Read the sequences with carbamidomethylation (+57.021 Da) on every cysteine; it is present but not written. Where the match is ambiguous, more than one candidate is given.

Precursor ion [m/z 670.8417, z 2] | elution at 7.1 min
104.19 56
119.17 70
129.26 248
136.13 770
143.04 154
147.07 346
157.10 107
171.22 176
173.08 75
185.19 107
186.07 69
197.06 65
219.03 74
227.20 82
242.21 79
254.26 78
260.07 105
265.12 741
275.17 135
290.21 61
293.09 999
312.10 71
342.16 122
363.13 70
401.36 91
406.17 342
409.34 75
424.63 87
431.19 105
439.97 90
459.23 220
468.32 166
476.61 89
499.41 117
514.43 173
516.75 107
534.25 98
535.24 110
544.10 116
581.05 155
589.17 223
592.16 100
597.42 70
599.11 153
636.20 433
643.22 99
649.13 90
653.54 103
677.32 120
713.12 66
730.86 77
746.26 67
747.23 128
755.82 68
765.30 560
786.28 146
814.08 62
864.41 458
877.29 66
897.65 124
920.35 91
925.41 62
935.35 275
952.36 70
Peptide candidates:
1) YEIAVETEMKK (confidence 0.99)
Mods: none | Mass error: -0.4 ppm | Matched intensity: 46% | Cleavages seen: 8 of 10
Ion assignments: b2 293.09, a2 265.12, y6 765.30, y7 864.41, y5 636.20, y1 147.07, y3 or b3 406.17, b8 or y8 935.35, b4-H2O or y8-H2O²⁺ 459.23, y8²⁺ 468.32, y2 275.17, a6 677.32, y4 535.24

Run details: Digest: trypsin. Instrument: Orbitrap Fusion Lumos. Fragment masses are of low resolution, good to about 0.5 m/z.